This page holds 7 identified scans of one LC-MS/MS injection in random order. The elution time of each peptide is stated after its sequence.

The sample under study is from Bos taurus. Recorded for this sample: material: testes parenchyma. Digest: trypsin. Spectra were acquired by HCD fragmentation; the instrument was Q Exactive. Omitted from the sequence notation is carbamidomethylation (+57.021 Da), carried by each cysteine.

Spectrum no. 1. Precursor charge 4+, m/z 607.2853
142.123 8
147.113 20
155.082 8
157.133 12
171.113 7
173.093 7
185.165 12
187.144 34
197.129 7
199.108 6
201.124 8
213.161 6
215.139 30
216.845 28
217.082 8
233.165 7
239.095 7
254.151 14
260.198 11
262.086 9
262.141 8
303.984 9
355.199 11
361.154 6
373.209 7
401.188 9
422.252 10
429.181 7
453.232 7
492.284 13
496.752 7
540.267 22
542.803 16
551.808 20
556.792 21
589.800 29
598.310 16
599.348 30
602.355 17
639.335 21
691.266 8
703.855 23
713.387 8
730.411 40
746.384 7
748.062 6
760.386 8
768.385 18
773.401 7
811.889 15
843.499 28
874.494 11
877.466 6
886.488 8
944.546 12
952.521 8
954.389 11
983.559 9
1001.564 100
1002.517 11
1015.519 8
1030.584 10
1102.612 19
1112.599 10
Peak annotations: y1 at 147.113 | y7++ at 453.232 | y8++ at 496.752 | y9++ at 540.267 | y10++ at 589.800 | y11++ at 639.335 | y12++ at 703.855 | y14++ at 811.889 | b6 at 691.266 | b4-H2O at 429.181
Suggested sequence: EM[Oxidation]GIEDISEEVVSSHQSYSRK (confidence 0.99)
Eluted at 58.9 min

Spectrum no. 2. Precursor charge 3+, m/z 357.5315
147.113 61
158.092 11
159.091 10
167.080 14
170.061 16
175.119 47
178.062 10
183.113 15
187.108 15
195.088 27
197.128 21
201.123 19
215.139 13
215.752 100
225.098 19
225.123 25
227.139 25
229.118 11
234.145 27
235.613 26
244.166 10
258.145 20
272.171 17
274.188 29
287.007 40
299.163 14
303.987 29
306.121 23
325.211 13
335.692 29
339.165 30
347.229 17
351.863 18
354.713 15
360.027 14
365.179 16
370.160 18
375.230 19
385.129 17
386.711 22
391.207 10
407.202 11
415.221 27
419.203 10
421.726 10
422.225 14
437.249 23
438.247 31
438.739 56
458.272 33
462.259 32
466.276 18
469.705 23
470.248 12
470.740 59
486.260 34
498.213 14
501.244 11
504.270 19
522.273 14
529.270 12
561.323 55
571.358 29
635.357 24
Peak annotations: y1 at 175.119 | y2 at 274.188 | y3 at 375.230 | y4 at 522.273 | y5 at 635.357 | y6++ at 386.711 | y6+++ at 258.145 | y7++ at 415.221 | y1-NH3 at 158.092 | y4-CH4SO at 458.272 | y5-CH4SO at 571.358 | y6-CH4SO++ at 354.713 | y8-H2O++ at 470.248 | y8-NH3++ at 470.740 | b2-NH3 at 225.123 | b4-NH3 at 419.203
Suggested sequence: LQGHLM[Oxidation]TVR (confidence 0.99)
Eluted at 23.8 min

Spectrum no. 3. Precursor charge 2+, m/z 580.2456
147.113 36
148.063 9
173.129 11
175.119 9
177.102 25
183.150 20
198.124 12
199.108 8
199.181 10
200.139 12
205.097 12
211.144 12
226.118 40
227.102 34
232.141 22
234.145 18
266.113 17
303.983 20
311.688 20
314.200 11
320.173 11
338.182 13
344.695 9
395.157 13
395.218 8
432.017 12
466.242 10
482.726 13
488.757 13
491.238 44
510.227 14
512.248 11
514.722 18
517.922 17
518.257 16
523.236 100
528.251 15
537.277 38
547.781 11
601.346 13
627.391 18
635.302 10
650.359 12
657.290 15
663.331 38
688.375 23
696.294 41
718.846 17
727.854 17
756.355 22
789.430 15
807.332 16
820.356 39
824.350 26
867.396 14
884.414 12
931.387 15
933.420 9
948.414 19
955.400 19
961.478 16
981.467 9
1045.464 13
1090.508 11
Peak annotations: y1 at 175.119 | y2 at 232.141 | y4 at 510.227 | y6 at 696.294 | y7 at 824.350 | y8 at 955.400 | b2 at 205.097 | y7-NH3 at 807.332 | a2 at 177.102
Suggested sequence: GFMQDAYDGR (confidence 0.99)
Eluted at 46.4 min

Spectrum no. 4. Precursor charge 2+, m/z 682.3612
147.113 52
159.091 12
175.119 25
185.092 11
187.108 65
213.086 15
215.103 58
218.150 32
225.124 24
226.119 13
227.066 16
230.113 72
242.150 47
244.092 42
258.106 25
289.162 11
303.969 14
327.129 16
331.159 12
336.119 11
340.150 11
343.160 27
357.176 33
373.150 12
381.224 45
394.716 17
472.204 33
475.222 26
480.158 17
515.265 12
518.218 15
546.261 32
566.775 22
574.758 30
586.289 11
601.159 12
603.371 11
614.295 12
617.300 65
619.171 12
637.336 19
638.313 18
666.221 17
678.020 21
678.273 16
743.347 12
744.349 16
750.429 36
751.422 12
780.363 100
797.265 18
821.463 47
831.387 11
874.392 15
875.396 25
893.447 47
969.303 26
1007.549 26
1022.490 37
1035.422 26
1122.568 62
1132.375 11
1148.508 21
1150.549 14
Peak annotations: y1 at 147.113 | y3 at 381.224 | y5 at 637.336 | y6 at 750.429 | y7 at 821.463 | y8 at 1007.549 | y9 at 1122.568 | b2 at 242.150 | b3 at 357.176 | b5 at 614.295 | y10-NH3++ at 617.300 | b2-NH3 at 225.124 | b3-NH3 at 340.150 | int DWA at 373.150 | Imm-W at 159.091
Suggested sequence: LQDWALQQPHK (confidence 0.99)
Probably co-isolated: DVQELYAAGENR, 2+, precursor 682.83. Ions: y1 at 175.119 | b2 at 215.103 | y2 at 289.162 | b3 at 343.160 | b4 at 472.204 | y4 at 475.222 | y5 at 546.261 | y7 at 780.363 | y8 at 893.447 | y9 at 1022.490 | y10 at 1150.549
Eluted at 44.8 min

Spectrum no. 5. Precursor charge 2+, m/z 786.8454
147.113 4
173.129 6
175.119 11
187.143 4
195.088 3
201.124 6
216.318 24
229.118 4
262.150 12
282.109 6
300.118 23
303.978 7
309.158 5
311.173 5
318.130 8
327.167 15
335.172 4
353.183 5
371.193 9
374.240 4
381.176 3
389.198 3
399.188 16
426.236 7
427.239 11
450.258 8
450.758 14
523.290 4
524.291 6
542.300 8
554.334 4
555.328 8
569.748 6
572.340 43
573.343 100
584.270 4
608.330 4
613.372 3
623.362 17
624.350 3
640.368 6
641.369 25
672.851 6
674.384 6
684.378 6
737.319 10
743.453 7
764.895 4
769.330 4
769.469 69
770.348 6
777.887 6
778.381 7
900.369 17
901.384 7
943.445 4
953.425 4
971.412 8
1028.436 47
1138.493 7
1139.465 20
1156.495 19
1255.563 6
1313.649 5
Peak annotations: y1 at 147.113 | y6 at 737.319 | y7 at 900.369 | y8 at 971.412 | y9 at 1028.436 | y10 at 1156.495 | y11 at 1255.563 | b3 at 318.130 | y10-H2O at 1138.493 | y10-NH3 at 1139.465 | y10-H2O++ at 569.748 | b3-H2O at 300.118 | b4-H2O at 399.188 | b6-H2O at 584.270
Suggested sequence: ESTVQGAYNSEEMK (confidence 0.99)
Eluted at 31.2 min

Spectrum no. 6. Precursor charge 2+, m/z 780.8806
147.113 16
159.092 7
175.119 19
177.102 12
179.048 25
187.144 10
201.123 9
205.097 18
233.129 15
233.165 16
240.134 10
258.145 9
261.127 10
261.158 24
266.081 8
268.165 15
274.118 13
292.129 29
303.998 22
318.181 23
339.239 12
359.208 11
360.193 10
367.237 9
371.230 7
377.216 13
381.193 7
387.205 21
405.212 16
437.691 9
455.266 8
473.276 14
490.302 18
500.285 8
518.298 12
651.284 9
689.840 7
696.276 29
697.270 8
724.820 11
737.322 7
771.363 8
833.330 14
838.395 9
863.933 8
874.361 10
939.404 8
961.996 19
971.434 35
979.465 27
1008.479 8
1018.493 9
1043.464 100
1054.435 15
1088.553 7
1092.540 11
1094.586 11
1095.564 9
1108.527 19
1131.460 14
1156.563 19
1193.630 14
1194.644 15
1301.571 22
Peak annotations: y1 at 179.048 | y2 at 266.081 | y6 at 696.276 | y7 at 833.330 | y9 at 1043.464 | b2 at 205.097 | b3 at 292.129 | b4 at 405.212 | b5 at 518.298 | y9-CH4SO at 979.465 | b3-H2O at 274.118 | b4-H2O at 387.205 | b5-H2O at 500.285 | a2 at 177.102 | a4 at 377.216 | a5 at 490.302 | int GSL-H2O at 240.134 | int GSL at 258.145 | int GSLL at 371.230
Suggested sequence: FGSLLPIHPVM[Oxidation]SSC (confidence 0.99)
Eluted at 82.4 min

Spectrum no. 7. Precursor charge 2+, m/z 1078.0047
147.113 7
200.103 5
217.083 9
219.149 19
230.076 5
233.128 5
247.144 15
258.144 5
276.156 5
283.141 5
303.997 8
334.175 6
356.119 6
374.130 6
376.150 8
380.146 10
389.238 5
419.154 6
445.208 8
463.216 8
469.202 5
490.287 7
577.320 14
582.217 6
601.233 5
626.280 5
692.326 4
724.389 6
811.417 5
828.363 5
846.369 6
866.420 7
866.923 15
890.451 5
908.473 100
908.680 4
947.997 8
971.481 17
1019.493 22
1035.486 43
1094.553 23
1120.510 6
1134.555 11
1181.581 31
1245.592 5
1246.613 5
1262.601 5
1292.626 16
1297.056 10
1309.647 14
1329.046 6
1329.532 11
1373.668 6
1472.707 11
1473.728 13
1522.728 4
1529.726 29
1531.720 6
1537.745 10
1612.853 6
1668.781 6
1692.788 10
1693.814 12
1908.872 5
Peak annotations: y1 at 147.113 | y2 at 276.156 | y3 at 389.238 | y4 at 490.287 | y5 at 577.320 | y6 at 724.389 | y7 at 811.417 | y8 at 908.473 | y9 at 1094.553 | y10 at 1181.581 | y11 at 1309.647 | y12 at 1472.707 | y13 at 1529.726 | y14 at 1692.788 | y16 at 1908.872 | b2 at 247.144 | b3 at 334.175 | b4 at 463.216 | b5 at 626.280 | b7 at 846.369 | y2-H2O at 258.144 | y8-H2O at 890.451 | y11-NH3 at 1292.626 | b4-H2O at 445.208 | b7-H2O at 828.363 | a2 at 219.149 | int SE at 217.083 | int SEY at 380.146
Suggested sequence: FVSEYGYQSWPSFSTLEK (confidence 0.99)
Eluted at 93.7 min